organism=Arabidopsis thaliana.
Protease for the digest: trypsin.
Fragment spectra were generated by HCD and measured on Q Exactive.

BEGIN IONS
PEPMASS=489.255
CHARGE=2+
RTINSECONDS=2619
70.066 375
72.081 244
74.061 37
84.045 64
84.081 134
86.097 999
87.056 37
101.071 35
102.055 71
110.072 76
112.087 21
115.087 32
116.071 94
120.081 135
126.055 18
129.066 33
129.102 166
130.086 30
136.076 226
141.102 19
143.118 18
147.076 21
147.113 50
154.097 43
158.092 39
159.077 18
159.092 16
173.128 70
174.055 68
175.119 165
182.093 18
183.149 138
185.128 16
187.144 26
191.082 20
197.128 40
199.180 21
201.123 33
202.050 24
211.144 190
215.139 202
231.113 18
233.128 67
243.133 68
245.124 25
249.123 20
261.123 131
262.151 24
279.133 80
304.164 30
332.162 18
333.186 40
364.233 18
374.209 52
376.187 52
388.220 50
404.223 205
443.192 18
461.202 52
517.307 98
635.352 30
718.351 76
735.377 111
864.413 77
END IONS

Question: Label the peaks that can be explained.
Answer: 175.119 (y1+ +R), 262.151 (y2+ +S), 333.186 (y3+ +A), 404.223 (y4+ +A), 517.307 (y5+ +I), 735.377 (y6+ +W[+31.9898]), 864.413 (y7+ +E), 243.133 (b2+ +LE), 461.202 (b3+ +W[+31.9898]), 158.092 (y1-NH3+), 245.124 (y2-NH3+), 718.351 (y6-NH3+), 443.192 (b3-H2O+), 215.139 (a2+), 159.077 (int(AS)), 185.128 (int(IA)), 84.045 (immonium E-H2O), 86.097 (immonium L/I), 102.055 (immonium E), 112.087 (immonium R-NH3), 159.092 (immonium W)

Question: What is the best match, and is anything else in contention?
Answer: LEW[+31.9898]IAASR
Match probability: 90%

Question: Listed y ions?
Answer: y1, y2, y3, y4, y5, y6 and y7.

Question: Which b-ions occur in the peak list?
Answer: b2 and b3.

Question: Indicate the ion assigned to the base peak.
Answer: Assignment for m/z 86.097: immonium L/I, i.e. the immonium ion of leucine or isoleucine.